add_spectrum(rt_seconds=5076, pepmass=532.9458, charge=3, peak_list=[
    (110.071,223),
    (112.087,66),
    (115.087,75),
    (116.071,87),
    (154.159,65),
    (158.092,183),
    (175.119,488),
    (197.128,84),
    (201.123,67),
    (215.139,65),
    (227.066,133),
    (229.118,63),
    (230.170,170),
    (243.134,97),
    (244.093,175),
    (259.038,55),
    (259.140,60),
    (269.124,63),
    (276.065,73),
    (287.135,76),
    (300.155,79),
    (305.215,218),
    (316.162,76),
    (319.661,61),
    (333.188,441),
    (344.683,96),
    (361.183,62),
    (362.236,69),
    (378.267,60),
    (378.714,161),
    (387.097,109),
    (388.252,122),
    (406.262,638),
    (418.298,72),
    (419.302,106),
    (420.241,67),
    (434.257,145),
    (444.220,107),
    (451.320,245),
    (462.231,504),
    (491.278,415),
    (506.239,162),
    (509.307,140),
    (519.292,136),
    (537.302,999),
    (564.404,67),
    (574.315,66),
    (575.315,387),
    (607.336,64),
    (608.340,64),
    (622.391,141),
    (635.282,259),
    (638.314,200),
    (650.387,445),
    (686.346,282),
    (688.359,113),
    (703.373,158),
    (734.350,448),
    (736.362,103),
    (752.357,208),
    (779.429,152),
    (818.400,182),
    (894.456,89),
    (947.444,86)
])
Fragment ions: [(175.119, "y1"), (333.188, "y3"), (462.231, "y4"), (575.315, "y5"), (703.373, "y6"), (818.400, "y7"), (947.444, "y8"), (406.262, "b1"), (537.302, "b2"), (650.387, "b3"), (779.429, "b4"), (894.456, "b5"), (158.092, "y1-NH3"), (259.140, "y2-NH3"), (316.162, "y3-NH3"), (444.220, "y4-H2O"), (686.346, "y6-NH3"), (519.292, "b2-H2O"), (378.267, "a1"), (509.307, "a2"), (622.391, "a3"), (215.139, "int. LE-CO"), (243.134, "int. LE"), (244.093, "int. DQ"), (300.155, "int. LEG"), (112.087, "imm. R-NH3"), (305.215, "whole tag")]
Best match: (+304.21)-TMLEDQLEGTR (prob. 0.99)
Elemental formula: C60[13C]7H114N16[15N]2O24S
Calculated monoisotopic mass: 1595.8150 Da
Precursor error: +0.4 ppm
Share of listed intensity explained: 58%
Backbone bonds with an ion: 9 of 10
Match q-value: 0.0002
Source protein: Girdin (CCDC88A, Q3V6T2)
Protein positions: 361-371
Taxon: Homo sapiens
Observed mass: 1595.816 Da
Further peaks fit a co-eluting peptide: (+304.21)-EGM(+15.99)NIVEAMER [z=3] - b2 491.278, y4 506.239, y5 635.282, b3 638.314, y6 734.350, b4 752.357

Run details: Taxonomy: Homo sapiens. The digest was prepared with trypsin. Acquisition details: instrument Orbitrap Exploris 480, fragmentation HCD.